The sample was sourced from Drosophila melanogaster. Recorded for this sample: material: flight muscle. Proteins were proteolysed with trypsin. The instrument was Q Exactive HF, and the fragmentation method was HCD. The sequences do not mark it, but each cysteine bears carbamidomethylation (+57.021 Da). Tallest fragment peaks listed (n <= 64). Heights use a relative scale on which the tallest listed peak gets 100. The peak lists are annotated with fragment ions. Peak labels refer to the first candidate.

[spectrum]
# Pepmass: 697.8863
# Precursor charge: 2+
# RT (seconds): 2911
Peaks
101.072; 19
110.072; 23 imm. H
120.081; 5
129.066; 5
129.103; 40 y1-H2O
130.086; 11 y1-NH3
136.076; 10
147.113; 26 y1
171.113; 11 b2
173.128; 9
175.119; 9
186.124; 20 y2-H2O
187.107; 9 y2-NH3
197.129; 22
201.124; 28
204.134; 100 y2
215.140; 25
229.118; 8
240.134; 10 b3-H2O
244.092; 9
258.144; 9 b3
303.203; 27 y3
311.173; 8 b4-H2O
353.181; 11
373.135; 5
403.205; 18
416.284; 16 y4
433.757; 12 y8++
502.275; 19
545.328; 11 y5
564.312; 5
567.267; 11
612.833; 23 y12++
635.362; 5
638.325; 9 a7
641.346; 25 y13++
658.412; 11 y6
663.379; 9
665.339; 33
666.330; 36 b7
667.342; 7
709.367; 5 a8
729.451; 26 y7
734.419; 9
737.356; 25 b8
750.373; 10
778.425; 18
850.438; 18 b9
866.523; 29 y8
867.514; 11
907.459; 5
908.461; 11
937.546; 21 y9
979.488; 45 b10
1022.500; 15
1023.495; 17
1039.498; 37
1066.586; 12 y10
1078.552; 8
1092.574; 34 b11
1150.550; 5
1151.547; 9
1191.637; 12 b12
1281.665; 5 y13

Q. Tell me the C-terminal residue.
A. Lysine (K).

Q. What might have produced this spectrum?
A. IGSAEAHAIELVGK
How sure: very strong, 99%
Alternative assignments: n/a

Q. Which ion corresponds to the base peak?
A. m/z 204.134 is due to y2, that is, the last 2 residues (GK), charge 1+.